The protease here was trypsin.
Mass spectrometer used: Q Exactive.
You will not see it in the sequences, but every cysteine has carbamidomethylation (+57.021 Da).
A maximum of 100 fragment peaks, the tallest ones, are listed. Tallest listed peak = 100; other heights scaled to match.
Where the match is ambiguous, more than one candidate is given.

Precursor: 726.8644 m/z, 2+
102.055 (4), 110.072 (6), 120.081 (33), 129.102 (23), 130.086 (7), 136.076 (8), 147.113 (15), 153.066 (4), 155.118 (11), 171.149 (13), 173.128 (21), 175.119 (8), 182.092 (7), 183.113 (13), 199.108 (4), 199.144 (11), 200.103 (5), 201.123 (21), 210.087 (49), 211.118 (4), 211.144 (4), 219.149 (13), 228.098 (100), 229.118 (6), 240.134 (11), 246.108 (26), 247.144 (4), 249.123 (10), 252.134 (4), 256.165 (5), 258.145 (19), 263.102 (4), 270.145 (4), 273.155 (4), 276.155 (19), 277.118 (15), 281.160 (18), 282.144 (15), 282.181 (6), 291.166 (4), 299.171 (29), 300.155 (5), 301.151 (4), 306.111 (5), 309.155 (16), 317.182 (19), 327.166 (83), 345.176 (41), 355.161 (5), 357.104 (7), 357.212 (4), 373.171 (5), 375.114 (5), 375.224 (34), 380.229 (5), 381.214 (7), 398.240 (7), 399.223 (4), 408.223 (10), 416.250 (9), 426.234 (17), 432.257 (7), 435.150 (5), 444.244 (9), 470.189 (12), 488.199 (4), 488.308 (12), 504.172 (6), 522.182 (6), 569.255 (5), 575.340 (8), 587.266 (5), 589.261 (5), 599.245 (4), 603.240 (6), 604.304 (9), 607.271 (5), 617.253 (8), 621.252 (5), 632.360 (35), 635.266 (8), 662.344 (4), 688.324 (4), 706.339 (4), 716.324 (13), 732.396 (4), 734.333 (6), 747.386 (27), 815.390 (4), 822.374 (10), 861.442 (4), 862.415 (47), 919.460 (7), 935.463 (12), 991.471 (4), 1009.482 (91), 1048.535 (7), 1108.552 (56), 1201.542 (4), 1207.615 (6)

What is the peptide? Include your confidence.
- GSTVVFDDGSIVEK (prob. 0.99)

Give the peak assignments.
mz,ion
147.113,y1
276.155,y2
375.224,y3
488.308,y4
575.340,y5
632.360,y6
747.386,y7
862.415,y8
1009.482,y9
1108.552,y10
1207.615,y11
246.108,b3
345.176,b4
444.244,b5
706.339,b7
129.102,y1-H2O
130.086,y1-NH3
258.145,y2-H2O
357.212,y3-H2O
991.471,y9-H2O
228.098,b3-H2O
327.166,b4-H2O
426.234,b5-H2O
688.324,b7-H2O
317.182,a4
416.250,a5
171.149,VV-CO internal
173.128,TV-CO internal
183.113,TV-H2O internal
199.144,VV internal
201.123,TV internal
219.149,VF-CO internal
229.118,VE internal
247.144,VF internal
263.102,FD internal
373.171,DGSI internal
375.114,DDGS internal
435.150,FDDG internal
102.055,E immonium
120.081,F immonium

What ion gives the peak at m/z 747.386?
mz=747.386; ion=y7; description=the last 7 residues (DGSIVEK), charge 1+

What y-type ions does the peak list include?
y1, y2, y3, y4, y5, y6, y7, y8, y9, y10 and y11.

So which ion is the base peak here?
At m/z 228.098 the ion is b3-H2O, which denotes the first 3 residues (GST), charge 1+ after loss of water.

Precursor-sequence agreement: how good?
Using the theoretical m/z of 726.8645, one obtains an error of -0.1 ppm.